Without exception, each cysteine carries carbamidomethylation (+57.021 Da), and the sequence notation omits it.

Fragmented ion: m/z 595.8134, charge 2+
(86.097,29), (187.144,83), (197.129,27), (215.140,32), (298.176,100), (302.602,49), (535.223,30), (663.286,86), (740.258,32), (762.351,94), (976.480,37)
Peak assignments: 86.097 (immonium L/I) | 187.144 (a2) | 197.129 (b2-H2O) | 215.140 (b2) | 298.176 (b3-H2O) | 535.223 (y5) | 663.286 (y7) | 762.351 (y8) | 976.480 (y10)
Peptide call: ITTIVGANGCGK (prob. 90%)
PTMs: only the fixed ones
Monoisotopic mass: 1189.6125 Da
Precursor error: -0.2 ppm
Matched intensity: 86%
Cleavages seen: 4 of 11
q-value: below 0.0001
Precursor neutral mass: 1189.612 Da

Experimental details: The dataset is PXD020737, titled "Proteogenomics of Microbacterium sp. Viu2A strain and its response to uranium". The biological source of the sample is Microbacterium sp. Shotgun proteomics of the bacterium Microbacterium sp. Viu2A exposed to 10 µM uranyl nitrate versus an unexposed control. Cells were sampled 30 min, 4 h and 24 h after exposure, and proteins were identified against a database derived from the strain's complete genome. Proteins separated briefly by SDS-PAGE, excised as polyacrylamide bands, trypsin-digested; peptides analysed by nanoLC-MS/MS on a Q Exactive HF with a 180-min gradient. Enzyme: trypsin. Instrument for these spectra: Q Exactive HF.